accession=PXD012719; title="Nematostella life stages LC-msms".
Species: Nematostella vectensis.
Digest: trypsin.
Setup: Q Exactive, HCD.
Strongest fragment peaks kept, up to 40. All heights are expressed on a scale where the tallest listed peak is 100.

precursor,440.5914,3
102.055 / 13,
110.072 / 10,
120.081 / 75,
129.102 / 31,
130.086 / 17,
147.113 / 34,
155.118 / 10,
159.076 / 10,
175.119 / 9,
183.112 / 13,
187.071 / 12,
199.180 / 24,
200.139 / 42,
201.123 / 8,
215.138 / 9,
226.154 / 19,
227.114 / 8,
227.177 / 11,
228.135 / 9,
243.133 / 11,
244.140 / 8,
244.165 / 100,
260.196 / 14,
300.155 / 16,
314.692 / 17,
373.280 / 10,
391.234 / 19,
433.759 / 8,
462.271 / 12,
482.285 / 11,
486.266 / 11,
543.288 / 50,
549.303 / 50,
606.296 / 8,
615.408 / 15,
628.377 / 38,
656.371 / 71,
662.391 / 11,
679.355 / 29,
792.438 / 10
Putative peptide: KLESEFVNLLK
ID confidence: 90%
Close rivals: none in contention
Theoretical neutral mass: 1318.7497 Da | Matched intensity: 33% | Bond coverage: 4 of 10 | Organism: Nematostella vectensis | Precursor neutral mass: 1318.752 Da
Peaks accounted for: 244.165 y(4)(2+); 120.081 imm F; 147.113 y(1); 129.102 y(1)-H2O; 130.086 y(1)-NH3; 260.196 y(2); 102.055 imm E; 373.280 y(3)